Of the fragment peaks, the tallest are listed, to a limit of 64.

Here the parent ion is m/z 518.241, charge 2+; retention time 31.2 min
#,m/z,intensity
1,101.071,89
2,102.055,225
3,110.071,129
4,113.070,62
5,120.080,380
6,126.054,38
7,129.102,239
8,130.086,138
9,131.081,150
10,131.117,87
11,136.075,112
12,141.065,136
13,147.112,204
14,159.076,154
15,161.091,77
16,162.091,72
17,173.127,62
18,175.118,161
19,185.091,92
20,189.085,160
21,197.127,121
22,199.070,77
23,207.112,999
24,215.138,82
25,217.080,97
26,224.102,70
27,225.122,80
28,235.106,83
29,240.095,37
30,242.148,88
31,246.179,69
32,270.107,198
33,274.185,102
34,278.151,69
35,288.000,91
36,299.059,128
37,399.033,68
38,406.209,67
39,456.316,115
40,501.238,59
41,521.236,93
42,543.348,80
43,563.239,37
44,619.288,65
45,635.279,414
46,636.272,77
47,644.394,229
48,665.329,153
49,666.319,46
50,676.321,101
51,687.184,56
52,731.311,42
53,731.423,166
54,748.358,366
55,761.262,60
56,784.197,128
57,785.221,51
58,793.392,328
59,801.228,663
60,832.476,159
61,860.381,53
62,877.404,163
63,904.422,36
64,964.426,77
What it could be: {"ASEINDQMK": 0.99}
Chemical formula: C41H70N12O17S
Calculated mass: 1034.4703 Da
Matched intensity: 31%
Bonds covered: 8 of 8
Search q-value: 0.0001
From protein: NADP-dependent malic enzyme (VC_2681, Q9KNQ0)
Residues: 344-352
Neutral mass: 1034.467 Da
Interpreted peaks:
147.112  y1
278.151  y2
406.209  y3
521.236  y4
635.279  y5
748.358  y6
877.404  y7
964.426  y8
159.076  b2
129.102  y1-H2O
130.086  y1-NH3
860.381  y7-NH3
141.065  b2-H2O
270.107  b3-H2O
131.081  a2
101.071  immonium Q
102.055  immonium E

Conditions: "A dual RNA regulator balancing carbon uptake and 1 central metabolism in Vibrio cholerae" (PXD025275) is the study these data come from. Source organism: Vibrio cholerae O1 biovar El Tor str. N16961. The proteins were cleaved with trypsin. Instrument used: Q Exactive Plus. Fragmentation used: HCD.